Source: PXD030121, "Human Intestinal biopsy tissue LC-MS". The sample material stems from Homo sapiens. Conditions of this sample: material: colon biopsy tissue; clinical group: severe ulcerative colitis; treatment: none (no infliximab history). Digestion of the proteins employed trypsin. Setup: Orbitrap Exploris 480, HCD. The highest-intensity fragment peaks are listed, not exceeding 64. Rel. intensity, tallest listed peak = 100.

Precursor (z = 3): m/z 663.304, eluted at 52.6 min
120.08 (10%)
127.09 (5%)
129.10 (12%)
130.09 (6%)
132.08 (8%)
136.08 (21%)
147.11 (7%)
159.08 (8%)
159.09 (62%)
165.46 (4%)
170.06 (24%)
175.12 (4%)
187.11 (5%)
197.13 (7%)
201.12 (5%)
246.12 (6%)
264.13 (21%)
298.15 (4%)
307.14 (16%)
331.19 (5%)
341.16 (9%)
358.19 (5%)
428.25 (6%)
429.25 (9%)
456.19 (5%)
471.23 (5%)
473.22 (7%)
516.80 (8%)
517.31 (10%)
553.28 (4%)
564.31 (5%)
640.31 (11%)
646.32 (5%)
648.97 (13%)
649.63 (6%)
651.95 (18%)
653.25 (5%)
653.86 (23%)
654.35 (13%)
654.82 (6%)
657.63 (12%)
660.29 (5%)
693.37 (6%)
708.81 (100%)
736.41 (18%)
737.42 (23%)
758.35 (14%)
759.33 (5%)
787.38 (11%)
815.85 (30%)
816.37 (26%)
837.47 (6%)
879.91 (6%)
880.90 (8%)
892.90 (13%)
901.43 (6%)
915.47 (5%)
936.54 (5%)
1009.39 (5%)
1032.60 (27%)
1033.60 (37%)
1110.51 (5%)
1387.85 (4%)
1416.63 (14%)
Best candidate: WK[Carbamyl]DVPC[Carbamidomethyl]EDKFSFVC[Carbamidomethyl]K (prob. 0.90)
Elemental formula: C89H130N22O26S2 | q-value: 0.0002 | From protein: Lithostathine-1-alpha (REG1A, P05451) | Protein positions: 149-163
Fragment ions: y11^2 at 708.81, Imm-W at 159.09, y13^2 at 815.85, y2 at 307.14, y12^2 at 758.35, y11 at 1416.63, y14-NH3^2 at 892.90, y1-H2O at 129.10, precursor-NH3^3 at 657.63, y6 at 787.38, y5 at 640.31, Imm-F at 120.08, b2-NH3 at 341.16, y1 at 147.11, b3 at 473.22, int(VP) at 197.13, y1-NH3 at 130.09, y14^2 at 901.43, y7 at 915.47, b2 at 358.19, b3-NH3 at 456.19, y10^2 at 660.29, y4 at 553.28